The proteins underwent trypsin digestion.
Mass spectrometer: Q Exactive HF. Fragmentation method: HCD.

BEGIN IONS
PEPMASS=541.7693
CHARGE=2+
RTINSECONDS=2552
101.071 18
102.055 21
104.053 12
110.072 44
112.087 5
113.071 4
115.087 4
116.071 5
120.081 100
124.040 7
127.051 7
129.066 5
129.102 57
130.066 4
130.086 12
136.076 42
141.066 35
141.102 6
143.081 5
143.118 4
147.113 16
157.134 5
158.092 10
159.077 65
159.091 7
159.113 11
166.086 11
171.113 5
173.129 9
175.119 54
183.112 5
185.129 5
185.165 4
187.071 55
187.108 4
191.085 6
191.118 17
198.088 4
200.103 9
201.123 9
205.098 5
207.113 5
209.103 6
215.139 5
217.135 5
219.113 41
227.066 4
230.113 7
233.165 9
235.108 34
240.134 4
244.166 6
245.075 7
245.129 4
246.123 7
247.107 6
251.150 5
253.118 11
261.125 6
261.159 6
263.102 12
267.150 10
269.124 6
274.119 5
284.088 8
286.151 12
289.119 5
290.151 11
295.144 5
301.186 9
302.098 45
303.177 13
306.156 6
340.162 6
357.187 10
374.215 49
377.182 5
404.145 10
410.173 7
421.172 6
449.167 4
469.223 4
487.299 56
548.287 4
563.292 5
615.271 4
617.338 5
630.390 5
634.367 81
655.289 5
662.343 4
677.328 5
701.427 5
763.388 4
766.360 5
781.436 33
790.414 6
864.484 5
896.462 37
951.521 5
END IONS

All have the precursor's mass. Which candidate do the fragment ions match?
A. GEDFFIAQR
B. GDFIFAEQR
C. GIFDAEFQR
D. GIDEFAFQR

GEDFFIAQR, listed as A. Matches (b and y ions) = 10 for A, 2 for B, 4 for C and 3 for D.

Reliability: confident, 99%
Ions assigned: 101.071: immonium Q, 102.055: immonium E, 112.087: immonium R-NH3, 120.081: immonium F, 157.134: IA-CO internal, 158.092: y_1-NH3+, 159.077: a_2+, 175.119: y_1+, 185.129: IA internal, 187.071: b_2+, 200.103: AQ internal, 227.066: ED-H2O internal, 233.165: FI-CO internal, 235.108: DF-CO internal, 245.075: ED internal, 261.159: FI internal, 263.102: DF internal, 267.150: FF-CO internal, 284.088: b_3-H2O+, 286.151: y_2-NH3+, 295.144: FF internal, 302.098: b_3+, 303.177: y_2+, 357.187: y_3-NH3+, 374.215: y_3+, 410.173: DFF internal, 421.172: a_4+, 449.167: b_4+, 487.299: y_4+, 617.338: y_5-NH3+, 634.367: y_5+, 781.436: y_6+, 896.462: y_7+